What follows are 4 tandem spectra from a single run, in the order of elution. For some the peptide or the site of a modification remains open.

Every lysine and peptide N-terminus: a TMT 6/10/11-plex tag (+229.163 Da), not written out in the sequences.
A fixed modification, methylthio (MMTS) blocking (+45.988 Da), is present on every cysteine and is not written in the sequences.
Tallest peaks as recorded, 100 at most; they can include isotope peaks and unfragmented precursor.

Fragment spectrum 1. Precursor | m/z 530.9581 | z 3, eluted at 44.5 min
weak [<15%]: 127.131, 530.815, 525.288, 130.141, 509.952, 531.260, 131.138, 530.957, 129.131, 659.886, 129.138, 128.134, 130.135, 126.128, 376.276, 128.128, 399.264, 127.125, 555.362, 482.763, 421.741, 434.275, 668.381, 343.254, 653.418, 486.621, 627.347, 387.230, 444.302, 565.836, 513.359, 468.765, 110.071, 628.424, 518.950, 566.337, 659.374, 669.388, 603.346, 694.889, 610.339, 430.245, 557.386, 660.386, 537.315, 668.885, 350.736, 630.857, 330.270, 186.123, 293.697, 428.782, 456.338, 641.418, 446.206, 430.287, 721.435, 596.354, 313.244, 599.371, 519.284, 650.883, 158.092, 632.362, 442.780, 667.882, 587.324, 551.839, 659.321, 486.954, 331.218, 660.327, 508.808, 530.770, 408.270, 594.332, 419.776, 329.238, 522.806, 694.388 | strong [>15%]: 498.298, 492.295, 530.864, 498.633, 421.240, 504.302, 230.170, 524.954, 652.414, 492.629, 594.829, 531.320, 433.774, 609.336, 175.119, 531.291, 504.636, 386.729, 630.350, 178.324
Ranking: unassigned

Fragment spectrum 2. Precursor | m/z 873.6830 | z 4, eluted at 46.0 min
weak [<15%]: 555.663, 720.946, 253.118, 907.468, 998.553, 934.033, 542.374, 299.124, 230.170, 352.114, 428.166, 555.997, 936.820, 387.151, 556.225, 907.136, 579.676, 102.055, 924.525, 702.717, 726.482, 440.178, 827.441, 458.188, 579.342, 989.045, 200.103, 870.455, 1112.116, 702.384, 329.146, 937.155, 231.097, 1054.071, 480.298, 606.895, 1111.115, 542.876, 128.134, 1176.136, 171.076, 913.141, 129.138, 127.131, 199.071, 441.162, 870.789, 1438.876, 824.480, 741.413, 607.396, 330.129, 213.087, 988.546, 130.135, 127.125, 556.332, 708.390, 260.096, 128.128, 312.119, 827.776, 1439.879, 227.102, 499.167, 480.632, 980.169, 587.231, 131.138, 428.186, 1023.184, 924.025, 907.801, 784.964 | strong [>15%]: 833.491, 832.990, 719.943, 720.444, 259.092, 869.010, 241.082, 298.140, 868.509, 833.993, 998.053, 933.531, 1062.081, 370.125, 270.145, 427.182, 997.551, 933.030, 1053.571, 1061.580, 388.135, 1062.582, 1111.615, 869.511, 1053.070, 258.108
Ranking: no reliable match

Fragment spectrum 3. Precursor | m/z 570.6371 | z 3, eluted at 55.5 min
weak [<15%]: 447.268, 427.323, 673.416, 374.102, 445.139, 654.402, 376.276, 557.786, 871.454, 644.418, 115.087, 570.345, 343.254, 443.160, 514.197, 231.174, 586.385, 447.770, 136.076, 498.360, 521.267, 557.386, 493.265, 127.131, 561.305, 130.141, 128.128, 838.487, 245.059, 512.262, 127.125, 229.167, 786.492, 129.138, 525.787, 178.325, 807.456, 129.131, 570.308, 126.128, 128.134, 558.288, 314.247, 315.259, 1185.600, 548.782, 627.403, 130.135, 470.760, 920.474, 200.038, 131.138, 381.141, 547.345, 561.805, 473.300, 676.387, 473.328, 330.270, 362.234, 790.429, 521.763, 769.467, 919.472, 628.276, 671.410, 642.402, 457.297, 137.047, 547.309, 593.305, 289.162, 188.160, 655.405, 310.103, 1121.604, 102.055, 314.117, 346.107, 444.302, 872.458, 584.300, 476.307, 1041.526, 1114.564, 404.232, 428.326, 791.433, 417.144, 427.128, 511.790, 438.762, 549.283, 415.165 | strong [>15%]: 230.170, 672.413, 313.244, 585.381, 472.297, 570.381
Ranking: no confident match

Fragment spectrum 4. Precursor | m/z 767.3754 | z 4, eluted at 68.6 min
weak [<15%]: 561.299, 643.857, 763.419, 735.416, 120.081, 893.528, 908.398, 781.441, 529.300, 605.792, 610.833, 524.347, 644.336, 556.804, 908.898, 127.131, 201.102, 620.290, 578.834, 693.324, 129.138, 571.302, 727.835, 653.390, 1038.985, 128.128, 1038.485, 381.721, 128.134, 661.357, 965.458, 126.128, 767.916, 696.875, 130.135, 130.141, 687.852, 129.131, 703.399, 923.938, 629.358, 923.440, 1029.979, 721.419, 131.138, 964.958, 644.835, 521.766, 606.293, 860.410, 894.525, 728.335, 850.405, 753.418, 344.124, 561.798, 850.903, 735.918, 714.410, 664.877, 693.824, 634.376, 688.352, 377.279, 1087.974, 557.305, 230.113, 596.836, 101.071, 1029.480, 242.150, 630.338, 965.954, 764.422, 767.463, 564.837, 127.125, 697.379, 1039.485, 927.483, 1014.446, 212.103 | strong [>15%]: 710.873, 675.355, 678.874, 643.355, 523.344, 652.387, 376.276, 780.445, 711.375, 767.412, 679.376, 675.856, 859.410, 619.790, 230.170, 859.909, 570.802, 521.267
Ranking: unknown

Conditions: Species sampled: Mus musculus. Sample conditions: strain: C57BL/6J; material: quadriceps muscle; extract: TiO2 phosphopeptide enrichment (acetyl-lysine flow-through); sex: male; mixed groups: young, aged, aged + Corylin, pooled reference. Proteolytic enzyme: trypsin. The peptides were measured on Orbitrap Fusion Lumos.